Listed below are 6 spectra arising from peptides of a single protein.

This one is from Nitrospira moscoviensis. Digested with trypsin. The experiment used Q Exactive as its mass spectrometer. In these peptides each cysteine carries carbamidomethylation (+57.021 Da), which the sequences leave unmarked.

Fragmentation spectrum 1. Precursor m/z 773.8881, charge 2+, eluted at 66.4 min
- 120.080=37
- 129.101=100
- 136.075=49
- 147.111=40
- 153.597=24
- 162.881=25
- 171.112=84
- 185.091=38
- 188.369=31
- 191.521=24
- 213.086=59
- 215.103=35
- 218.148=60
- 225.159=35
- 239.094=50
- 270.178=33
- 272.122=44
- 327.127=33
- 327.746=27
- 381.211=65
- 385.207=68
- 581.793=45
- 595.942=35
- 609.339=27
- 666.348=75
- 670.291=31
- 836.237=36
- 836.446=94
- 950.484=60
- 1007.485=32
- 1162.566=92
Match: LGVDPDNGIGDLYAK
Probability: 99%
Identified fragments:
- 120.080=37 (unassigned)
- 129.101=100 (y1-H2O)
- 136.075=49 (immonium Y)
- 147.111=40 (y1)
- 153.597=24 (unassigned)
- 162.881=25 (unassigned)
- 171.112=84 (b2)
- 185.091=38 (int DP-CO)
- 188.369=31 (unassigned)
- 191.521=24 (unassigned)
- 213.086=59 (int DP)
- 215.103=35 (int VD)
- 218.148=60 (y2)
- 225.159=35 (unassigned)
- 239.094=50 (unassigned)
- 270.178=33 (b3)
- 272.122=44 (int GVD)
- 327.127=33 (int PDN)
- 327.746=27 (unassigned)
- 381.211=65 (y3)
- 385.207=68 (b4)
- 581.793=45 (y11 2+)
- 595.942=35 (unassigned)
- 609.339=27 (unassigned)
- 666.348=75 (y6)
- 670.291=31 (unassigned)
- 836.237=36 (unassigned)
- 836.446=94 (y8)
- 950.484=60 (y9)
- 1007.485=32 (unassigned)
- 1162.566=92 (y11)

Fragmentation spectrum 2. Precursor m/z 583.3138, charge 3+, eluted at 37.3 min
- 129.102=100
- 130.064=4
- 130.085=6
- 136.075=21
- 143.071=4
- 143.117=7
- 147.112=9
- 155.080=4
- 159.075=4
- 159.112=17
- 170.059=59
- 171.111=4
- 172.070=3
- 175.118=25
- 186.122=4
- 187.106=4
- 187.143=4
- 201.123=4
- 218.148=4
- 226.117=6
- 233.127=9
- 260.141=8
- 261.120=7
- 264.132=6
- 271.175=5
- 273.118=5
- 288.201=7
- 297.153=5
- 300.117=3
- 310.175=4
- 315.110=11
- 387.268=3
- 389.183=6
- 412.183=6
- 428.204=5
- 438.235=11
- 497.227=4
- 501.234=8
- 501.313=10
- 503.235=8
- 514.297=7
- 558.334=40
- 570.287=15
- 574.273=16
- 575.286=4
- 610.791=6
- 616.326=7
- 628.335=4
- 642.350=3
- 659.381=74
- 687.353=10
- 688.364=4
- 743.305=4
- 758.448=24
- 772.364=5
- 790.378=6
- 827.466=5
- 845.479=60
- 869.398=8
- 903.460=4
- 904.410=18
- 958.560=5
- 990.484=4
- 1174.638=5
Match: MKEGKDTISVTGNVLR
Probability: 98%
Identified fragments:
- 129.102=100 (unassigned)
- 130.064=4 (unassigned)
- 130.085=6 (unassigned)
- 136.075=21 (unassigned)
- 143.071=4 (unassigned)
- 143.117=7 (unassigned)
- 147.112=9 (unassigned)
- 155.080=4 (unassigned)
- 159.075=4 (unassigned)
- 159.112=17 (unassigned)
- 170.059=59 (unassigned)
- 171.111=4 (unassigned)
- 172.070=3 (unassigned)
- 175.118=25 (y1)
- 186.122=4 (unassigned)
- 187.106=4 (unassigned)
- 187.143=4 (unassigned)
- 201.123=4 (unassigned)
- 218.148=4 (unassigned)
- 226.117=6 (unassigned)
- 233.127=9 (unassigned)
- 260.141=8 (b2)
- 261.120=7 (unassigned)
- 264.132=6 (unassigned)
- 271.175=5 (y2-NH3)
- 273.118=5 (int TGN)
- 288.201=7 (y2)
- 297.153=5 (unassigned)
- 300.117=3 (unassigned)
- 310.175=4 (unassigned)
- 315.110=11 (unassigned)
- 387.268=3 (y3)
- 389.183=6 (b3)
- 412.183=6 (unassigned)
- 428.204=5 (unassigned)
- 438.235=11 (unassigned)
- 497.227=4 (unassigned)
- 501.234=8 (unassigned)
- 501.313=10 (y4)
- 503.235=8 (unassigned)
- 514.297=7 (unassigned)
- 558.334=40 (y5)
- 570.287=15 (unassigned)
- 574.273=16 (unassigned)
- 575.286=4 (unassigned)
- 610.791=6 (unassigned)
- 616.326=7 (unassigned)
- 628.335=4 (unassigned)
- 642.350=3 (y6-NH3)
- 659.381=74 (y6)
- 687.353=10 (unassigned)
- 688.364=4 (unassigned)
- 743.305=4 (unassigned)
- 758.448=24 (y7)
- 772.364=5 (b7-H2O)
- 790.378=6 (b7)
- 827.466=5 (y8-H2O)
- 845.479=60 (y8)
- 869.398=8 (unassigned)
- 903.460=4 (b8)
- 904.410=18 (unassigned)
- 958.560=5 (y9)
- 990.484=4 (b9)
- 1174.638=5 (y11)

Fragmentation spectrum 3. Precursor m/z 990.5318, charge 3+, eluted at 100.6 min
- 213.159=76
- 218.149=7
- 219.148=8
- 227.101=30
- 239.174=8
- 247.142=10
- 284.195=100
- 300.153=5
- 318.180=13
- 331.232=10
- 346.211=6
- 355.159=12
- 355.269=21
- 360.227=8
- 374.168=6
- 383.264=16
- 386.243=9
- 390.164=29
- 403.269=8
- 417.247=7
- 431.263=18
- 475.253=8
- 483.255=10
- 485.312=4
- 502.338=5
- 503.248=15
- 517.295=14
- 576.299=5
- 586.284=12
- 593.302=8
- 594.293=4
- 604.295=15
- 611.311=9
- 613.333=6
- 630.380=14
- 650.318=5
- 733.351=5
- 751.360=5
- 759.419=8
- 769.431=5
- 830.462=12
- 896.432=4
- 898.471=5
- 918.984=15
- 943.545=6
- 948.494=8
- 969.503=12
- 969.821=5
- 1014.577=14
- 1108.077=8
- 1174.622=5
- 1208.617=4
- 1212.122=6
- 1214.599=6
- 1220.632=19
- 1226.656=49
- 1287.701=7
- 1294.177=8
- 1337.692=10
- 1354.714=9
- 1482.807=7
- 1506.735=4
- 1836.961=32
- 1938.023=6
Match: VLAVFPEYLTPEQKQPDALAELGELAK
Probability: 99%
Identified fragments:
- 213.159=76 (b2)
- 218.149=7 (y2)
- 219.148=8 (int VF-CO)
- 227.101=30 (int PE)
- 239.174=8 (unassigned)
- 247.142=10 (int VF)
- 284.195=100 (b3)
- 300.153=5 (int DAL)
- 318.180=13 (int AVF)
- 331.232=10 (y3)
- 346.211=6 (unassigned)
- 355.159=12 (int PEQ)
- 355.269=21 (a4)
- 360.227=8 (unassigned)
- 374.168=6 (int FPE)
- 383.264=16 (b4)
- 386.243=9 (unassigned)
- 390.164=29 (int PEY)
- 403.269=8 (unassigned)
- 417.247=7 (unassigned)
- 431.263=18 (int LAVF)
- 475.253=8 (int YLTP)
- 483.255=10 (int PEQK)
- 485.312=4 (unassigned)
- 502.338=5 (unassigned)
- 503.248=15 (int PEYL)
- 517.295=14 (y5)
- 576.299=5 (unassigned)
- 586.284=12 (unassigned)
- 593.302=8 (unassigned)
- 594.293=4 (unassigned)
- 604.295=15 (int PEYLT)
- 611.311=9 (int PEQKQ)
- 613.333=6 (unassigned)
- 630.380=14 (y6)
- 650.318=5 (unassigned)
- 733.351=5 (unassigned)
- 751.360=5 (unassigned)
- 759.419=8 (y7)
- 769.431=5 (unassigned)
- 830.462=12 (y8)
- 896.432=4 (unassigned)
- 898.471=5 (unassigned)
- 918.984=15 (y17 2+)
- 943.545=6 (y9)
- 948.494=8 (unassigned)
- 969.503=12 (y18 2+)
- 969.821=5 (unassigned)
- 1014.577=14 (y10)
- 1108.077=8 (unassigned)
- 1174.622=5 (unassigned)
- 1208.617=4 (unassigned)
- 1212.122=6 (y22-NH3 2+)
- 1214.599=6 (unassigned)
- 1220.632=19 (y22 2+)
- 1226.656=49 (y12)
- 1287.701=7 (unassigned)
- 1294.177=8 (unassigned)
- 1337.692=10 (y13-NH3)
- 1354.714=9 (y13)
- 1482.807=7 (y14)
- 1506.735=4 (unassigned)
- 1836.961=32 (y17)
- 1938.023=6 (y18)

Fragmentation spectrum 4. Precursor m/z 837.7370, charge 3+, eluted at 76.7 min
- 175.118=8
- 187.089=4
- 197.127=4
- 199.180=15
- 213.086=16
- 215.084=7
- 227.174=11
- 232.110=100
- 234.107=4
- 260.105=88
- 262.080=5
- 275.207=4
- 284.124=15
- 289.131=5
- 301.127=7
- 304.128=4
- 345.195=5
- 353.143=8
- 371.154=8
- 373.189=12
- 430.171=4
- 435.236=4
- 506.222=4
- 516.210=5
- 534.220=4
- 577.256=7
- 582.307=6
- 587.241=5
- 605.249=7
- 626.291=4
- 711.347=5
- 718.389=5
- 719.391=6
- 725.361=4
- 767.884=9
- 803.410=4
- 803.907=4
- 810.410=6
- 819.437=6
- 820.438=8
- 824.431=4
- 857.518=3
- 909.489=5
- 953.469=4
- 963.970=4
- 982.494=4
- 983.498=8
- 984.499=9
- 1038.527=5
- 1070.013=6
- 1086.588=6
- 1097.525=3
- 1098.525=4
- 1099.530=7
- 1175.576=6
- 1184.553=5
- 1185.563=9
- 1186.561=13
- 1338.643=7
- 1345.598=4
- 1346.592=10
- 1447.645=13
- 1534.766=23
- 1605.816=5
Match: CVIPDASYAPVYHEVVEFCKK
Probability: 99%
Identified fragments:
- 175.118=8 (unassigned)
- 187.089=4 (unassigned)
- 197.127=4 (int PV)
- 199.180=15 (unassigned)
- 213.086=16 (int PD)
- 215.084=7 (unassigned)
- 227.174=11 (unassigned)
- 232.110=100 (a2)
- 234.107=4 (unassigned)
- 260.105=88 (b2)
- 262.080=5 (unassigned)
- 275.207=4 (y2)
- 284.124=15 (int PDA)
- 289.131=5 (int CK)
- 301.127=7 (int YH)
- 304.128=4 (unassigned)
- 345.195=5 (a3)
- 353.143=8 (unassigned)
- 371.154=8 (int PDAS)
- 373.189=12 (b3)
- 430.171=4 (int YHE)
- 435.236=4 (y3)
- 506.222=4 (unassigned)
- 516.210=5 (unassigned)
- 534.220=4 (int PDASY)
- 577.256=7 (unassigned)
- 582.307=6 (y4)
- 587.241=5 (unassigned)
- 605.249=7 (unassigned)
- 626.291=4 (int PVYHE)
- 711.347=5 (y5)
- 718.389=5 (unassigned)
- 719.391=6 (unassigned)
- 725.361=4 (int PVYHEV)
- 767.884=9 (y12 2+)
- 803.410=4 (y13 2+)
- 803.907=4 (y13 2+ isotope)
- 810.410=6 (y6)
- 819.437=6 (unassigned)
- 820.438=8 (unassigned)
- 824.431=4 (unassigned)
- 857.518=3 (unassigned)
- 909.489=5 (y7)
- 953.469=4 (unassigned)
- 963.970=4 (y16 2+)
- 982.494=4 (unassigned)
- 983.498=8 (unassigned)
- 984.499=9 (unassigned)
- 1038.527=5 (y8)
- 1070.013=6 (y18 2+)
- 1086.588=6 (unassigned)
- 1097.525=3 (unassigned)
- 1098.525=4 (unassigned)
- 1099.530=7 (unassigned)
- 1175.576=6 (y9)
- 1184.553=5 (unassigned)
- 1185.563=9 (unassigned)
- 1186.561=13 (unassigned)
- 1338.643=7 (y10)
- 1345.598=4 (unassigned)
- 1346.592=10 (unassigned)
- 1447.645=13 (unassigned)
- 1534.766=23 (y12)
- 1605.816=5 (y13)
Probably mixed in: LLTCSDYTGLEIMR, 2+, precursor 836.41. Ions: y1 175.12, b2 227.17, y6 718.39, y7 819.44, y8 982.49, y9 1097.53, y10 1184.55

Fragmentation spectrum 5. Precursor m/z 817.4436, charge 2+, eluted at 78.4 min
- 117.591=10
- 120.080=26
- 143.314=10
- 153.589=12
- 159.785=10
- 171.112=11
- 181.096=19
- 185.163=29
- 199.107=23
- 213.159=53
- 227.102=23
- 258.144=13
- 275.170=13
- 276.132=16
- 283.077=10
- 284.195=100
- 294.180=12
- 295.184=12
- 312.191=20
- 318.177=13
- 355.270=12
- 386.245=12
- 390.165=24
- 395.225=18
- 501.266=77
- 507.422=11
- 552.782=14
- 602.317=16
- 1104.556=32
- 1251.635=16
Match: VLAVFPEYLTPEQK
Probability: 99%
Identified fragments:
- 117.591=10 (unassigned)
- 120.080=26 (immonium F)
- 143.314=10 (unassigned)
- 153.589=12 (unassigned)
- 159.785=10 (unassigned)
- 171.112=11 (int AV)
- 181.096=19 (int TP-H2O)
- 185.163=29 (a2)
- 199.107=23 (int TP)
- 213.159=53 (b2)
- 227.102=23 (int PE)
- 258.144=13 (y2-NH3)
- 275.170=13 (y2)
- 276.132=16 (unassigned)
- 283.077=10 (unassigned)
- 284.195=100 (b3)
- 294.180=12 (int LTP-H2O)
- 295.184=12 (unassigned)
- 312.191=20 (int LTP)
- 318.177=13 (unassigned)
- 355.270=12 (unassigned)
- 386.245=12 (unassigned)
- 390.165=24 (int PEY)
- 395.225=18 (unassigned)
- 501.266=77 (y4)
- 507.422=11 (unassigned)
- 552.782=14 (y9 2+)
- 602.317=16 (y5)
- 1104.556=32 (y9)
- 1251.635=16 (y10)

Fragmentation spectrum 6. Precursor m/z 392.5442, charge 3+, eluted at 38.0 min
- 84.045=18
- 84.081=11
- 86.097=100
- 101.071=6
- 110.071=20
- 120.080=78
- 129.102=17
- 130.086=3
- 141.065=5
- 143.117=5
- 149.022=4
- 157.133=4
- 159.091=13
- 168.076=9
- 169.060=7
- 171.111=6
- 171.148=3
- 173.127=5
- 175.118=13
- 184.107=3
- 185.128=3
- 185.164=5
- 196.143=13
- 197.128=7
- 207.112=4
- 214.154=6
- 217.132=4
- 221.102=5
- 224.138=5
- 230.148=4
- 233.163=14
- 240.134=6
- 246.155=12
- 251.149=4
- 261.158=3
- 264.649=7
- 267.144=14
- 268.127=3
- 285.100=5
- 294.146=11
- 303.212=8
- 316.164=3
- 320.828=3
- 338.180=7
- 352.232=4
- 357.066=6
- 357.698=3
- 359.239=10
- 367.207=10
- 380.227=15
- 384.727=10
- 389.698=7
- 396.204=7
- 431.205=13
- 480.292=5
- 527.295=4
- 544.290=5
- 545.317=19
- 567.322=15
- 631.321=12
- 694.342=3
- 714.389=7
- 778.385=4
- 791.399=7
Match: QGVLFSLHM[Oxidation]K
Probability: 99%
Identified fragments:
- 84.045=18 (immonium Q-NH3)
- 84.081=11 (immonium K-NH3)
- 86.097=100 (immonium L/I)
- 101.071=6 (a1)
- 110.071=20 (immonium H)
- 120.080=78 (immonium F)
- 129.102=17 (y1-H2O)
- 130.086=3 (y1-NH3)
- 141.065=5 (unassigned)
- 143.117=5 (unassigned)
- 149.022=4 (unassigned)
- 157.133=4 (unassigned)
- 159.091=13 (unassigned)
- 168.076=9 (b2-H2O)
- 169.060=7 (b2-NH3)
- 171.111=6 (unassigned)
- 171.148=3 (unassigned)
- 173.127=5 (unassigned)
- 175.118=13 (unassigned)
- 184.107=3 (unassigned)
- 185.128=3 (unassigned)
- 185.164=5 (unassigned)
- 196.143=13 (unassigned)
- 197.128=7 (unassigned)
- 207.112=4 (unassigned)
- 214.154=6 (unassigned)
- 217.132=4 (unassigned)
- 221.102=5 (unassigned)
- 224.138=5 (unassigned)
- 230.148=4 (y2-CH4SO)
- 233.163=14 (int LF-CO)
- 240.134=6 (unassigned)
- 246.155=12 (unassigned)
- 251.149=4 (int LH)
- 261.158=3 (int LF)
- 264.649=7 (unassigned)
- 267.144=14 (b3-H2O)
- 268.127=3 (b3-NH3)
- 285.100=5 (int HM[Oxidation])
- 294.146=11 (y2)
- 303.212=8 (unassigned)
- 316.164=3 (y5 2+)
- 320.828=3 (unassigned)
- 338.180=7 (int SLH)
- 352.232=4 (unassigned)
- 357.066=6 (unassigned)
- 357.698=3 (y6-CH4SO 2+)
- 359.239=10 (unassigned)
- 367.207=10 (y3-CH4SO)
- 380.227=15 (b4-H2O)
- 384.727=10 (unassigned)
- 389.698=7 (y6 2+)
- 396.204=7 (unassigned)
- 431.205=13 (y3)
- 480.292=5 (y4-CH4SO)
- 527.295=4 (b5-H2O)
- 544.290=5 (y4)
- 545.317=19 (unassigned)
- 567.322=15 (y5-CH4SO)
- 631.321=12 (y5)
- 694.342=3 (unassigned)
- 714.389=7 (y6-CH4SO)
- 778.385=4 (y6)
- 791.399=7 (unassigned)

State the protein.
Isocitrate dehydrogenase [NADP] (idh, A0A0K2G8E9).

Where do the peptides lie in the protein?
VLAVFPEYLTPEQK (49-62), VLAVFPEYLTPEQKQPDALAELGELAK (49-75), QGVLFSLHMK (247-256), LGVDPDNGIGDLYAK (290-304), CVIPDASYAPVYHEVVEFCKK (376-396), MKEGKDTISVTGNVLR (533-548).

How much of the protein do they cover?
Sequence coverage: 89/743 residues, 12%.